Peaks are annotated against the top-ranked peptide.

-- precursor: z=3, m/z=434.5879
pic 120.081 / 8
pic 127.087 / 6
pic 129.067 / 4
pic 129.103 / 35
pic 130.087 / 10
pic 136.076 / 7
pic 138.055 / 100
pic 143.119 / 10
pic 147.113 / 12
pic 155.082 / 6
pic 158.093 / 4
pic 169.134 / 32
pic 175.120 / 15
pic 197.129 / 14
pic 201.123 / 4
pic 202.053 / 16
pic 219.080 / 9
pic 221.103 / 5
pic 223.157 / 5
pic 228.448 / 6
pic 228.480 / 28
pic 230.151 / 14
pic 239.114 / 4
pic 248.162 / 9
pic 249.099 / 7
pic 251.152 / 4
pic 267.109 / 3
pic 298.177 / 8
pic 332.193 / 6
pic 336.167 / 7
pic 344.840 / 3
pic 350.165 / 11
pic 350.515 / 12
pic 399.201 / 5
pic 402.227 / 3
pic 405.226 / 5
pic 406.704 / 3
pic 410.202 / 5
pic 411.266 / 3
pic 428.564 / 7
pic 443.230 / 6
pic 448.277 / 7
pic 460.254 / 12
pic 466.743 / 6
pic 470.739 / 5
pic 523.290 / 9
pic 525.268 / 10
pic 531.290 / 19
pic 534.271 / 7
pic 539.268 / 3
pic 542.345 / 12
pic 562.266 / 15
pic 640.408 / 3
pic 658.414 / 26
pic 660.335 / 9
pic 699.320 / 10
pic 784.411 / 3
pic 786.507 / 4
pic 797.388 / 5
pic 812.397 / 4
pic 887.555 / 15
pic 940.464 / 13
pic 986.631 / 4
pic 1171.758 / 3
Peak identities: 147.11 is y1 +K | 248.16 is y2 +T | 448.28 is y4 +TV | 658.41 is y6 +PI | 786.51 is y7 +K | 887.56 is y8 +T | 986.63 is y9 +V | 542.35 is y10(2+) +P | 219.08 is b2 +AM[Oxidation] | 129.10 is y1-18 | 130.09 is y1-17 | 230.15 is y2-18 | 640.41 is y6-18 | 155.08 is b2-64
Best match: AM[Oxidation]PVTKPITVTK
Estimated confidence: 99%
Mods: oxidation on M2
Formula: C58H104N14O17S
Matched intensity: 25%
Bonds covered: 8 of 11
Protein: Zinc finger protein 512B (ZNF512B, Q96KM6)
Organism: Homo sapiens

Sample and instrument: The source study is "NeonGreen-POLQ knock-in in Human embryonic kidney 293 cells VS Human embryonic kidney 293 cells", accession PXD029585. Species sampled: Homo sapiens. Sample details: strain: HEK-293T; material: nuclear extract; extract: mNeonGreen-Trap immunoprecipitation. Protein cleavage by trypsin. MS instrument: Orbitrap Exploris 480 | fragmentation: HCD.